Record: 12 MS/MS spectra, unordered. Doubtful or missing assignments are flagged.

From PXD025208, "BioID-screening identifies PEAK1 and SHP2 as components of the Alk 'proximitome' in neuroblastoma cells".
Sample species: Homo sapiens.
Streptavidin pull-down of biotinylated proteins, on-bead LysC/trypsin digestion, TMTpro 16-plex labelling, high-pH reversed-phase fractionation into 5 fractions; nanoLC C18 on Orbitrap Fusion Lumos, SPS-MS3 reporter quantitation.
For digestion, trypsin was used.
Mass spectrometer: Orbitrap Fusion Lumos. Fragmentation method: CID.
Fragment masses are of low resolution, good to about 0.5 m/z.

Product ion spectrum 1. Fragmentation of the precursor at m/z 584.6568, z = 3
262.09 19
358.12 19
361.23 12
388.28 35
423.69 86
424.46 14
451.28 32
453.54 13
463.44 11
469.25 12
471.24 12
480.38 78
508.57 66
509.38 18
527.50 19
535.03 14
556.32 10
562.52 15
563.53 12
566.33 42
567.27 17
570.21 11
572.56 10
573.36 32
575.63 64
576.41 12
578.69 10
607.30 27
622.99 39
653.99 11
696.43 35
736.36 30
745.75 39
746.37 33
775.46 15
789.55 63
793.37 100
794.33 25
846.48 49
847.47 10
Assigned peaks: 262.09: y2 | 361.23: y3 | 471.24: b6-H2O(2+) | 480.38: b6(2+) | 573.36: b8(2+) | 578.69: precursor-H2O(3+) | 607.30: y5 | 622.99: b9(2+) | 696.43: b10(2+) | 736.36: y6 | 745.75: b11(2+) | 775.46: b4 | 789.55: b12(2+) | 793.37: y7 | 794.33: y7 13C | 846.48: b5 | 847.47: b5 13C
Match: (tmtpro)-EVLEALGEVM(ox)VSR - 99%
Calculated monoisotopic mass: 1750.9460 Da
Mass error: +1.5 ppm
Neutral mass: 1750.949 Da

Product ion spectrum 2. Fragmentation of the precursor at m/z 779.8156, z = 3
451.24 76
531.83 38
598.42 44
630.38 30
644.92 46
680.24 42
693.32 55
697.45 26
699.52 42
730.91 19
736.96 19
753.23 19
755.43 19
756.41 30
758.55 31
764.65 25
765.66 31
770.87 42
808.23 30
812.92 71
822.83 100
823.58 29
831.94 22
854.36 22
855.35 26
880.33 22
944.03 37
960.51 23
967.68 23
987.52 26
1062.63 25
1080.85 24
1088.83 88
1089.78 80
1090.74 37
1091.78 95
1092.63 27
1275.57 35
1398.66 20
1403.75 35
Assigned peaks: 451.24: y1 | 531.83: b4(2+) | 630.38: b3 | 644.92: b6(2+) | 693.32: y3 | 756.41: b8-H2O(2+) | 765.66: b8(2+) | 808.23: y4 | 822.83: b9(2+) | 854.36: y9(2+) | 880.33: b10(2+) | 944.03: b11(2+) | 967.68: y11(2+) | 1062.63: b4 | 1275.57: y8
Match: (tmtpro)-VLIK(tmtpro)PEIQN(deam)NQK(tmtpro) - 95%
Calculated monoisotopic mass: 2336.4249 Da
Mass error: +0.0 ppm
Neutral mass: 2336.425 Da

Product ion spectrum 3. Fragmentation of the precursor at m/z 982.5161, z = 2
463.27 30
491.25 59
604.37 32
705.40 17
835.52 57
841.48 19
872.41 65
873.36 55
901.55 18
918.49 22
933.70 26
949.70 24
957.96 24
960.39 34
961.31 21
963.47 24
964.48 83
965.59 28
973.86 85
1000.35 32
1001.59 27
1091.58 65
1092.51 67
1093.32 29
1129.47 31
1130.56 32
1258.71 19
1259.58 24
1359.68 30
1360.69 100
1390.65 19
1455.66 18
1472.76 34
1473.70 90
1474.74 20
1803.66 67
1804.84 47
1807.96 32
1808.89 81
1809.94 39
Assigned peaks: 463.27: a1 | 491.25: b1 | 604.37: b2 | 705.40: b3 | 872.41: y8 | 963.47: b5 | 1000.35: y9 | 1091.58: b6 | 1129.47: y10 | 1258.71: y11 | 1359.68: y12 | 1455.66: y13-NH3 | 1472.76: y13
Match: (tmtpro)-WITEEQPNSATNLR via the M+1 peak - 90%
Calculated monoisotopic mass: 1962.0131 Da
Neutral mass: 1963.018 Da (M+1 peak)

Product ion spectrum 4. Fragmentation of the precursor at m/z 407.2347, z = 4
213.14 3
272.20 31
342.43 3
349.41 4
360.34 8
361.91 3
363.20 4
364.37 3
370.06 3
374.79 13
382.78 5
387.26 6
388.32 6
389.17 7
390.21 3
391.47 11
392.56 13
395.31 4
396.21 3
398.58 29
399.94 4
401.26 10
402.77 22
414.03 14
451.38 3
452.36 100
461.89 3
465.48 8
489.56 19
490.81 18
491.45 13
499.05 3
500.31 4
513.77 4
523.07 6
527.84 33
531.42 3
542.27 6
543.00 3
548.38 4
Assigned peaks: 272.20: b2 | 387.26: b3 | 402.77: precursor-H2O(4+) | 414.03: y8(3+) | 451.38: y1 | 452.36: y9(3+) | 548.38: y2
Match: RDDRGPPQRPK(tmtpro) - 99%
Calculated monoisotopic mass: 1624.9082 Da
Mass error: +0.9 ppm
Neutral mass: 1624.910 Da

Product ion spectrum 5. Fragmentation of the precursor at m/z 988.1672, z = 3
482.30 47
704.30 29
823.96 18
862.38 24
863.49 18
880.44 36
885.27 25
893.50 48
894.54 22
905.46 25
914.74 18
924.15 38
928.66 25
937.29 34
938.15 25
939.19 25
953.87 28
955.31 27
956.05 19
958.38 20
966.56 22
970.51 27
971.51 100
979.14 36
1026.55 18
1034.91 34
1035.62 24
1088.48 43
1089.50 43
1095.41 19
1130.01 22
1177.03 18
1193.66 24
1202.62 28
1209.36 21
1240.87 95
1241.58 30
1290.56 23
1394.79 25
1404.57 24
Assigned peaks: 704.30: y6 | 862.38: y8 | 880.44: y16(2+) or b13(2+) | 937.29: b14(2+) | 1088.48: y10 | 1095.41: y20(2+) | 1130.01: b18(2+) | 1202.62: y11 or b8
Match: (tmtpro)-QIQVNISDFEGHSNPEGTPVFADR via the M+1 peak - 50%; else (tmtpro)-QIQVNISDFEGHSN(deam)PEGTPVFADR - 5%
Deamidation and a 13C precursor both add about 1 Da.
Neutral mass: 2961.480 Da (M+1 peak)

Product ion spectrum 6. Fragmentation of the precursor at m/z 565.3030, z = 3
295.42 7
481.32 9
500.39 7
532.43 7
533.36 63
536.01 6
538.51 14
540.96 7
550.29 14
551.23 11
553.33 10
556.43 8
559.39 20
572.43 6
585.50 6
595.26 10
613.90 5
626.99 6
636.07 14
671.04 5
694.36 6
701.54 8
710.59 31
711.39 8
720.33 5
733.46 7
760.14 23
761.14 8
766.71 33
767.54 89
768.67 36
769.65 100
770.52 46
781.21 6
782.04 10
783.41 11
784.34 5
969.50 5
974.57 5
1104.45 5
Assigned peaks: 295.42: b2(2+) | 500.39: b6(2+) | 540.96: b7-H2O(2+) | 550.29: b7(2+) | 559.39: precursor-H2O(3+) | 572.43: b2-NH3 | 585.50: b8(2+) | 595.26: y5 | 626.99: b9-H2O(2+) | 636.07: b9(2+) | 694.36: y6 | 701.54: b10-H2O(2+) | 710.59: b10(2+) | 760.14: b11(2+) | 1104.45: y10
Match: (tmtpro)-QRPGQQVATC(mmts)VR via the M+1 peak - 99%
Calculated monoisotopic mass: 1691.8884 Da
Neutral mass: 1692.887 Da (M+1 peak)

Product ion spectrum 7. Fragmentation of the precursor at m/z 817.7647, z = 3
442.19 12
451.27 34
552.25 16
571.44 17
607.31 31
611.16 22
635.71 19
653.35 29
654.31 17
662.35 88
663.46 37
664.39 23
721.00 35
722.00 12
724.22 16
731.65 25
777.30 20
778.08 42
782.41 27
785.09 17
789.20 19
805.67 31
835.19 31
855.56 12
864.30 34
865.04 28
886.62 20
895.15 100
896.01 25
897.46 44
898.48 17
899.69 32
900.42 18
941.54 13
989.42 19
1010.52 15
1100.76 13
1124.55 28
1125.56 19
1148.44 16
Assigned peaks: 451.27: y1 | 552.25: y2 | 607.31: b8(2+) | 653.35: y3 | 662.35: b3 | 663.46: b3 13C | 721.00: b10(2+) | 731.65: y10(2+) | 777.30: b11(2+) | 782.41: y4 | 789.20: y11(2+) | 835.19: b12(2+) | 895.15: y13(2+) | 897.46: y5 | 898.48: y5 13C | 899.69: b13(2+) | 989.42: b6 | 1010.52: y6 | 1124.55: y7 | 1125.56: y7 13C
Match: (tmtpro)-ELDPDDSHLNLDETTK(tmtpro) via the M+1 peak - 90%
Calculated monoisotopic mass: 2449.2470 Da
Neutral mass: 2450.272 Da (M+1 peak)

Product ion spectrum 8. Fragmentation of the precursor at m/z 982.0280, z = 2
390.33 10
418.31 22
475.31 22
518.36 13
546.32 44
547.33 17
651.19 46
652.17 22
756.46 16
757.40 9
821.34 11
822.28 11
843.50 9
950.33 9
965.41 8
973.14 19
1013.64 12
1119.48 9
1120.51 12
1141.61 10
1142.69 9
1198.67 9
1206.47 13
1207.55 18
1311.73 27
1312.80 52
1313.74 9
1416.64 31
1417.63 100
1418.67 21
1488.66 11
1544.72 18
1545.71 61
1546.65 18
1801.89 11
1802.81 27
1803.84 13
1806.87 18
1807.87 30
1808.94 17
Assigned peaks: 390.33: a1 | 418.31: b1 | 475.31: b2 | 518.36: a3 | 546.32: b3 | 547.33: b3 13C | 651.19: y5 | 652.17: y5 13C | 756.46: b5 | 757.40: b5 13C | 821.34: y7 | 843.50: b6 | 1013.64: b8 | 1119.48: y10 | 1141.61: b9 | 1198.67: b10 | 1206.47: y11 | 1311.73: b11 | 1416.64: y13 | 1544.72: y15
Match: (tmtpro)-LGAPLSGLQGLPEC(mmts)TR via the M+1 peak - 95%
Calculated monoisotopic mass: 1961.0399 Da
Neutral mass: 1962.041 Da (M+1 peak)

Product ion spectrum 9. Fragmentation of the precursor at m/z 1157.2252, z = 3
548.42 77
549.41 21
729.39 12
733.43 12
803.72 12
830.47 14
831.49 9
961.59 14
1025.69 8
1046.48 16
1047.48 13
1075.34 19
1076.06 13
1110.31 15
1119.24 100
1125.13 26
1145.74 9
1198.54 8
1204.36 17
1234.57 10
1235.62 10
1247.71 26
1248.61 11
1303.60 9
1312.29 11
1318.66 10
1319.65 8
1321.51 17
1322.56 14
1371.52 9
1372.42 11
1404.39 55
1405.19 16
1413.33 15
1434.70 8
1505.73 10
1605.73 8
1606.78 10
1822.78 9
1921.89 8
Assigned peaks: 548.42: y2 | 549.41: y2 13C | 729.39: y3 | 733.43: b4 | 803.72: b13(2+) | 830.47: y4 | 831.49: y4 13C | 1025.69: b17(2+) | 1046.48: y6 | 1047.48: y6 13C | 1075.34: b18(2+) | 1234.57: y8 | 1235.62: y8 13C | 1247.71: b9 | 1248.61: b9 13C | 1303.60: y9-H2O | 1318.66: b10 | 1319.65: b10 13C | 1321.51: y9 | 1322.56: y9 13C | 1371.52: b24(2+) | 1605.73: b13
Match: (tmtpro)-TDVIQGDDVADATSEVEVSSTSETT(ph)PK(tmtpro) - 85%
Calculated monoisotopic mass: 3468.6530 Da
Mass error: +0.2 ppm
Neutral mass: 3468.654 Da

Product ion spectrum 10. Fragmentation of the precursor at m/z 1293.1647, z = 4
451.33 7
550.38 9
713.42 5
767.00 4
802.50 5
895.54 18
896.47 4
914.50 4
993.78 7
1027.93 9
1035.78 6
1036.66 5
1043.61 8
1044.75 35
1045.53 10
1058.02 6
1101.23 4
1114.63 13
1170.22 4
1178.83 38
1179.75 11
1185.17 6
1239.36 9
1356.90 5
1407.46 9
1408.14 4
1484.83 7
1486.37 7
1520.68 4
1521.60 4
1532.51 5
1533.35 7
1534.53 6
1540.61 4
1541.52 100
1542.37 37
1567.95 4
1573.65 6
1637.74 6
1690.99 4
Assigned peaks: 451.33: y1 | 550.38: y2 | 713.42: y3 | 767.00: b9(2+) | 802.50: b10(2+) | 895.54: b12(2+) | 914.50: y5 | 993.78: b14(2+) | 1043.61: y6 | 1044.75: y16(2+) | 1101.23: y17(2+) | 1114.63: y7 | 1178.83: b18(2+) | 1407.46: y22(2+) | 1484.83: b23(2+) | 1541.52: b24(2+)
Match: (tmtpro)-K(tmtpro)QPPGSEEAAGEPVQNGAPEEEQLPPESSYSLLAENSYVK(tmtpro) via the M+1 peak - 55%; else (tmtpro)-K(tmtpro)QPPGSEEAAGEPVQN(deam)GAPEEEQLPPESSYSLLAENSYVK(tmtpro) - 25%
Neutral mass: 5168.630 Da (M+1 peak)

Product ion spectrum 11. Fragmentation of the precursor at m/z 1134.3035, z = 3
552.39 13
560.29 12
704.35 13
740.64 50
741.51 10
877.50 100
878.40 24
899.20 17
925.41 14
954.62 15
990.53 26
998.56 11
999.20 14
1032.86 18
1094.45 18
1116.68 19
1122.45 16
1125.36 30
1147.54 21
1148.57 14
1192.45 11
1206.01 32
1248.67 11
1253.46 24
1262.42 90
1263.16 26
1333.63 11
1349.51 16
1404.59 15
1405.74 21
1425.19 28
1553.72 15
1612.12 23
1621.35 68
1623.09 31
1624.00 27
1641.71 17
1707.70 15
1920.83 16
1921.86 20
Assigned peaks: 552.39: y2 | 704.35: b4 | 740.64: y8(2+) | 877.50: y5 | 878.40: y5 13C | 899.20: y11(2+) | 990.53: y6 | 998.56: y13(2+) | 1147.54: b8 | 1148.57: b8 13C | 1206.01: b17(2+) | 1248.67: y17(2+) | 1253.46: b18-H2O(2+) or b18-NH3(2+) | 1262.42: b18(2+) | 1333.63: b9 | 1404.59: b10 | 1405.74: y7-NH3 | 1425.19: b21(2+) | 1920.83: b15 | 1921.86: b15 13C
Match: (tmtpro)-SALQSINEWAAQTTDGK(tmtpro)LPEVTK(tmtpro) via the M+1 peak - 90%
Calculated monoisotopic mass: 3398.8867 Da
Neutral mass: 3399.889 Da (M+1 peak)

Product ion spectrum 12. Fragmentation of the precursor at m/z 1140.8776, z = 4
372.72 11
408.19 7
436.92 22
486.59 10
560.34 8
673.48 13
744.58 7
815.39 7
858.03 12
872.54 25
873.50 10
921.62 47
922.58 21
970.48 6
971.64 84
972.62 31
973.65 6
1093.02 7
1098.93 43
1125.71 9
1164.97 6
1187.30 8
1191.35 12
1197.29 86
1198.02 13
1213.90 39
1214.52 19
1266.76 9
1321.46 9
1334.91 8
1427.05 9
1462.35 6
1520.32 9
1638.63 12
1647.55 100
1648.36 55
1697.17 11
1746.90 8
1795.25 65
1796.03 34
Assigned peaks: 372.72: b5(2+) | 408.19: b6(2+) | 436.92: b7(2+) | 486.59: b8(2+) | 560.34: b3 | 673.48: b4 | 744.58: b5 | 815.39: b6 | 872.54: b7 | 873.50: b7 13C | 921.62: y5 | 922.58: y5 13C | 971.64: b8 | 972.62: b8 13C | 1098.93: y27(3+) | 1125.71: y7 | 1191.35: y30-H2O(3+) or y30-NH3(3+) | 1197.29: y30(3+) | 1213.90: b33(3+) | 1266.76: b11 | 1321.46: b36(3+) or y20(2+) | 1427.05: y22(2+) | 1462.35: y23(2+) | 1638.63: y27-H2O(2+) | 1647.55: y27(2+) | 1697.17: y28(2+) | 1746.90: y29(2+) or b32(2+) | 1795.25: y30(2+)
Match: (tmtpro)-AIAIAAGVPVVPGTDAPITSLHEAHEFSNTYGFPIIFK(tmtpro) via the M+1 peak - 85%
Calculated monoisotopic mass: 4558.4761 Da
Neutral mass: 4559.481 Da (M+1 peak)